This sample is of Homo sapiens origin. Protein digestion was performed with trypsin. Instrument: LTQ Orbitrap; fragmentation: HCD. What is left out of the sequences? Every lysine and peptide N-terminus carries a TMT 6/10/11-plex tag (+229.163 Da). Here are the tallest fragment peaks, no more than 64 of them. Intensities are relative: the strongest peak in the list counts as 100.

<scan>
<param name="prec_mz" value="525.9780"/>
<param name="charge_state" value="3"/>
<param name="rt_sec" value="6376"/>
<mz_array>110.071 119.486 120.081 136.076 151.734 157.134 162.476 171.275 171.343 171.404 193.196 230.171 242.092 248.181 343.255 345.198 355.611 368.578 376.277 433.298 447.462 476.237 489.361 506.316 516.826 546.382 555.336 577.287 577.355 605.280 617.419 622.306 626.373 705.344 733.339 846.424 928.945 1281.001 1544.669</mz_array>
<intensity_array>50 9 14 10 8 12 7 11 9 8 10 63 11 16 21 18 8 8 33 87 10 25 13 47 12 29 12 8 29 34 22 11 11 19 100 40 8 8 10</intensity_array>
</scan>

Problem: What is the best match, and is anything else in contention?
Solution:
1) DMEQLLALGK: high

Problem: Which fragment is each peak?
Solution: {"733.339": "b4+", "433.298": "y2+", "230.171": "intact tag", "846.424": "b5+", "605.280": "b3+", "376.277": "y1+", "546.382": "y3+", "476.237": "b2+", "617.419": "y4+", "705.344": "a4+", "345.198": "b1+", "577.287": "a3+"}

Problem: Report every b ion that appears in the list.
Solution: b1, b2, b3, b4 and b5.

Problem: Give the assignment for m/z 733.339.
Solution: You are looking at b4+ at m/z 733.339, which corresponds to the first 4 residues (DMEQ), charge 1+.

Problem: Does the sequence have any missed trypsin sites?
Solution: None.

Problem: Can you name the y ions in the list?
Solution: y1, y2, y3 and y4.